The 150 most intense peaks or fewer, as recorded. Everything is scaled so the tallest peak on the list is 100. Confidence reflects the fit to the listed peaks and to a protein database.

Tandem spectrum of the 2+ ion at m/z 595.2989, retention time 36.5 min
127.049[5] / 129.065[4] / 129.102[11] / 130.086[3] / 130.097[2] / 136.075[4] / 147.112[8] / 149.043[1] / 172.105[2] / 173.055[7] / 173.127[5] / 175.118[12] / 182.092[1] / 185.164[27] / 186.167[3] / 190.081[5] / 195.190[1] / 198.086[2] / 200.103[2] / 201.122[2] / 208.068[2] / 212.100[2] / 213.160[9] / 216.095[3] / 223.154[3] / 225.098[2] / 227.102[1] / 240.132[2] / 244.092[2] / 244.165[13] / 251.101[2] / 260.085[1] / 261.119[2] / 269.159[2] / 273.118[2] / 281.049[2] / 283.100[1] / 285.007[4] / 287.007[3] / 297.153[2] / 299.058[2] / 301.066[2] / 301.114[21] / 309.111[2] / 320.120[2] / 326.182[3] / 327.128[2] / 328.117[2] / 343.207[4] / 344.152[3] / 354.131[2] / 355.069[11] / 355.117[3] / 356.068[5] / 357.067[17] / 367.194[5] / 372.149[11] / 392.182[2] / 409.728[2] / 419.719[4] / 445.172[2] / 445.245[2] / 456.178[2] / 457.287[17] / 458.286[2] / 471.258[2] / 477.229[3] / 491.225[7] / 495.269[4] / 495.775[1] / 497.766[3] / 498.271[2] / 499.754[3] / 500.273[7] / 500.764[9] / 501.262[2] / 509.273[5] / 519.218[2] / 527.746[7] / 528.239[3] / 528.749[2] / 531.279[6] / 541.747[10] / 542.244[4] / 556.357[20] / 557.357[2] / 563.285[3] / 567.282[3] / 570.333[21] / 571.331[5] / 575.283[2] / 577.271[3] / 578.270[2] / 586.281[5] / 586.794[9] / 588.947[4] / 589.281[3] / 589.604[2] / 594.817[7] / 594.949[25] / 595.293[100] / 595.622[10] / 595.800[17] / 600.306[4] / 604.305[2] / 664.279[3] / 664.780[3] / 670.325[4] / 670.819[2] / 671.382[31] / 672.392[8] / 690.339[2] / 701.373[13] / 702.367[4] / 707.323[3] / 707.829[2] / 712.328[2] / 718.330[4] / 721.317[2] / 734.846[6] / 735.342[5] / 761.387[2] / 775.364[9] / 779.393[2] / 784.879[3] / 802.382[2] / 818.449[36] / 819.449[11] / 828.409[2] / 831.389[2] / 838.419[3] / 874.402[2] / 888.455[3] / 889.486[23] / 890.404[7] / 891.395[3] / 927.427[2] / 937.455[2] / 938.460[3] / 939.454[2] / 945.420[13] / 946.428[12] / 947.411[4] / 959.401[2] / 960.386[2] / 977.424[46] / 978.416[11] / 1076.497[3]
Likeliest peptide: GDQAFDVGRPK
Confidence: 99%
Formula: C51H80N16O17
Matched intensity: 28%
Bonds covered: 8 of 10
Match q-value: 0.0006
Residues whose order the peaks leave open: G1-D2, G8-R9
Interpreted peaks:
m/z 818.449: y7
m/z 671.382: y6
m/z 889.486: y8
m/z 301.114: b3
m/z 556.357: y5
m/z 457.287: y4
m/z 244.165: y2
m/z 372.149: b4
m/z 129.102: y1-H2O
m/z 819.449: y7 M+1
m/z 500.764: y9-NH3++
m/z 147.112: y1
m/z 173.055: b2
m/z 500.273: y9-H2O++
m/z 491.225: a5
m/z 509.273: y9++
m/z 130.086: y1-NH3
m/z 458.286: y4 M+1
m/z 445.245: y8++
m/z 273.118: a3
m/z 501.262: y9-NH3++ M+1
m/z 557.357: y5 M+1
m/z 519.218: b5
m/z 409.728: y7++
m/z 283.100: b3-H2O

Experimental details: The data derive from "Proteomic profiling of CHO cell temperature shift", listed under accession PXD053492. The sample originates from Cricetulus griseus. Sample conditions: strain: CHO-K1 (monoclonal antibody producing); material: cells; medium: SFM-II; treatment: temperature shift to 31 °C. Proteolysis was carried out with trypsin. MS/MS on Orbitrap Eclipse, fragmentation by HCD.